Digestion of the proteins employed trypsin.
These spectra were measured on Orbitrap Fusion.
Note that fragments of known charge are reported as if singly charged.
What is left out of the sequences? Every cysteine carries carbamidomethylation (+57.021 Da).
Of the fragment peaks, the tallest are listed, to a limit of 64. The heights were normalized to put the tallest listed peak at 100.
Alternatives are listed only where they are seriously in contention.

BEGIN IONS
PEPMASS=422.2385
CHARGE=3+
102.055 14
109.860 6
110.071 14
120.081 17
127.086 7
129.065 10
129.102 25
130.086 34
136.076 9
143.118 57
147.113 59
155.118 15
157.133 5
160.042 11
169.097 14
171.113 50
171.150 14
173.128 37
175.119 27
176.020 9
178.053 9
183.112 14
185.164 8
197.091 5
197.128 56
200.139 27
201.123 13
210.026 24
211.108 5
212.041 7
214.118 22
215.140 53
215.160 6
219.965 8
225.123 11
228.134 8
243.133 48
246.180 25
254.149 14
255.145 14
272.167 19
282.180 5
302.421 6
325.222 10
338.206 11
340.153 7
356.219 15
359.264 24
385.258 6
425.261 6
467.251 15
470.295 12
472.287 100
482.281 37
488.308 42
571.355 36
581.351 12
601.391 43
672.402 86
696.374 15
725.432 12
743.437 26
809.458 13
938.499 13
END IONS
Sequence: VNIELDVGLHR
Confidence: fairly high
Lower-ranked matches: none
Mods: none
Monoisotopic mass: 1263.6935 Da
Matched intensity: 13%
Cleavages seen: 8 of 10
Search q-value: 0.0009
Stretches of unproven order: V1-N2, L9-H10
Ion assignments:
| m/z | ion |
|---|---|
| 102.055 | imm(E) |
| 110.071 | imm(H) |
| 175.119 | y1 |
| 197.091 | b2-NH3 |
| 214.118 | b2 |
| 425.261 | y3 |
| 482.281 | y4 |
| 581.351 | y5 |
| 696.374 | y6 |
| 809.458 | y7 |
| 938.499 | y8 |